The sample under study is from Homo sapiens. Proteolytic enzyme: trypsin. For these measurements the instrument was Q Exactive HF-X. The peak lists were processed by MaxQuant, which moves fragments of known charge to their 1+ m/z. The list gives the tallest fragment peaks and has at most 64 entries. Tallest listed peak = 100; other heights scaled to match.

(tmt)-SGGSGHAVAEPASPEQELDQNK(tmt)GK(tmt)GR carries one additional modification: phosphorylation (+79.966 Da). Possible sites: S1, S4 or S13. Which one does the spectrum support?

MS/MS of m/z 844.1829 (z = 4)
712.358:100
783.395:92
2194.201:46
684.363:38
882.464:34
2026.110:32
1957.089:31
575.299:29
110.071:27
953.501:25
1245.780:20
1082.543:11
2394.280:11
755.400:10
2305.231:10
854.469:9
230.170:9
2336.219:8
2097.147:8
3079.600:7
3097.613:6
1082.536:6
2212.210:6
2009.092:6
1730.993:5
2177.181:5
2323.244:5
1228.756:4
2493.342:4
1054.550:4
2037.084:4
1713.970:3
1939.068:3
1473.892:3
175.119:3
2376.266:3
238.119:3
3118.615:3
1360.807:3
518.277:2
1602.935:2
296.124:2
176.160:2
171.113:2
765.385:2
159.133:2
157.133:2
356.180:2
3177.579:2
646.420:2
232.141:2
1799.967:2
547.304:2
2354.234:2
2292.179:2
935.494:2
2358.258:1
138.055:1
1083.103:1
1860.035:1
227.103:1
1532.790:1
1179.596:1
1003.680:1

The modification is assigned to S13: (tmt)-SGGSGHAVAEPAS(ph)PEQELDQNK(tmt)GK(tmt)GR. With the modification on S13 there is a fit to b6 at 712.358, b7 at 783.395 and b8 at 882.464; with it on S4 there is not. Modification at S13 explains b6 at 712.358, b7 at 783.395 and b8 at 882.464; modification at S1 does not.

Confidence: firm, 99%
Fragment ions:
ion	m/z
immonium H	110.071
int(AV)	171.113
y1	175.119
int(EP)	227.103
tag ion	230.170
y2	232.141
b4	518.277
a5	547.304
b5	575.299
y4	646.420
a6	684.363
b6	712.358
a7	755.400
b7-18	765.385
b7	783.395
a8	854.469
b8	882.464
b9-18	935.494
b9	953.501
y5	1003.680
a10	1054.550
b10	1082.543
b11	1179.596
y7-17	1228.756
y7	1245.780
y8	1360.807
y9	1473.892
y10	1602.935
y11-17	1713.970
y11	1730.993
y12	1860.035
y13-18	1939.068
y13	1957.089
y14-98	2026.110
y15-98	2097.147
y16-98	2194.201
y16	2292.179
y17-98	2323.244
y18-98	2394.280
y19-98	2493.342